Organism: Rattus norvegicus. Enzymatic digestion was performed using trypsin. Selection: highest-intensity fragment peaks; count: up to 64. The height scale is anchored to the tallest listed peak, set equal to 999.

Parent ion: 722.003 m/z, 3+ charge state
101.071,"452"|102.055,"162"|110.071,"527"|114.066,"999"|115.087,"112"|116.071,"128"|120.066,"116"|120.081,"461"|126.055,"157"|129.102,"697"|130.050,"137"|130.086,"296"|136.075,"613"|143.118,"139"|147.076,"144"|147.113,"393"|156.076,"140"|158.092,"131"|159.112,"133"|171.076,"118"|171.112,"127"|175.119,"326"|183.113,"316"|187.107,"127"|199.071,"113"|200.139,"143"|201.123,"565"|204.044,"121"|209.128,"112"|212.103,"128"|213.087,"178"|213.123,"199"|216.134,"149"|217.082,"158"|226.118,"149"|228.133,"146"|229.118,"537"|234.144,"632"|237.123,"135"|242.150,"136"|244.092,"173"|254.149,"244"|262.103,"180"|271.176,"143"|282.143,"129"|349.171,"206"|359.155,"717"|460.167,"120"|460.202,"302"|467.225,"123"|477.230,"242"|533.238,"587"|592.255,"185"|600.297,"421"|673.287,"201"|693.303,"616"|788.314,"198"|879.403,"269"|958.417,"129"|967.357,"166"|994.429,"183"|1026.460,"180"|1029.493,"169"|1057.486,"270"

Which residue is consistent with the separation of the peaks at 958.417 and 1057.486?
They sit 99.069 apart, and that matches valine (V) (residue mass 99.068).

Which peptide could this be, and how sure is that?
IDGSEQRDGVLDSVTDQDSK [confident]

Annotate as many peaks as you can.
| m/z | ion |
|---|---|
| 101.071 | immonium Q |
| 102.055 | immonium E |
| 129.102 | y1-H2O+ |
| 130.086 | y1-NH3+ |
| 147.113 | y1+ |
| 201.123 | a2+ |
| 216.134 | y2-H2O+ |
| 229.118 | b2+ |
| 234.144 | y2+ |
| 349.171 | y3+ |
| 460.167 | internal TDQD |
| 460.202 | y4-NH3+ |
| 477.230 | y4+ |
| 592.255 | y5+ |
| 693.303 | y6+ |
| 879.403 | y8+ |
| 958.417 | b9+ |
| 994.429 | y9+ |
| 1029.493 | a10+ |
| 1057.486 | b10+ |

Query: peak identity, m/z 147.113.
Identity of m/z 147.113: y1+ - the last residue (K), charge 1+.

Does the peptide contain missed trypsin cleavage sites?
1 missed: after R7.

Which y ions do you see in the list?
y1, y2, y3, y4, y5, y6, y8 and y9.

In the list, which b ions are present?
b2, b9 and b10.